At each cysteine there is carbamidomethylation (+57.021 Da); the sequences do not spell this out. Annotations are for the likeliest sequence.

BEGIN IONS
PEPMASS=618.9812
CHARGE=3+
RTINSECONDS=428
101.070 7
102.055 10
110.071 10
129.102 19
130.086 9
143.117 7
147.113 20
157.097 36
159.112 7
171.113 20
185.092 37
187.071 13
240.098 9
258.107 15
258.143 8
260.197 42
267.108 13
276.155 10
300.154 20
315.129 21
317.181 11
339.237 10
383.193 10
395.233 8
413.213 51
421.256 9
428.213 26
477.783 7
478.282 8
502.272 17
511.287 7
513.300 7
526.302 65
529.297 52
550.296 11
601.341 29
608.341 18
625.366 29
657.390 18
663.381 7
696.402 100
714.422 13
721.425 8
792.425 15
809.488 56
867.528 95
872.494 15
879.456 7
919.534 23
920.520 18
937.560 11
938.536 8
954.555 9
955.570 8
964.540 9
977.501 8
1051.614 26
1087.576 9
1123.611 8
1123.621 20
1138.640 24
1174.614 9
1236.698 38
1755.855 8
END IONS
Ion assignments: 502.27 y4; 601.34 y5; 714.42 y6; 872.49 y8; 1087.58 y10; 1174.61 y11; 1755.86 y16; 159.11 a2; 101.07 immonium Q; 102.06 immonium E; 110.07 immonium H
Plausible peptides: {"VSLEDHSSQGTLVNNVR": 0.90}
Elemental formula: C76H127N25O29 | Bond coverage: 7 of 16

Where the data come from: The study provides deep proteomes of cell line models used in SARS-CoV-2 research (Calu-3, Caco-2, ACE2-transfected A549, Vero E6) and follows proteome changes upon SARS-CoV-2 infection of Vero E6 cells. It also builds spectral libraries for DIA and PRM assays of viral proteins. Sample details: material: cells. The sample was digested using trypsin. The experiment used Orbitrap Fusion Lumos as its mass spectrometer.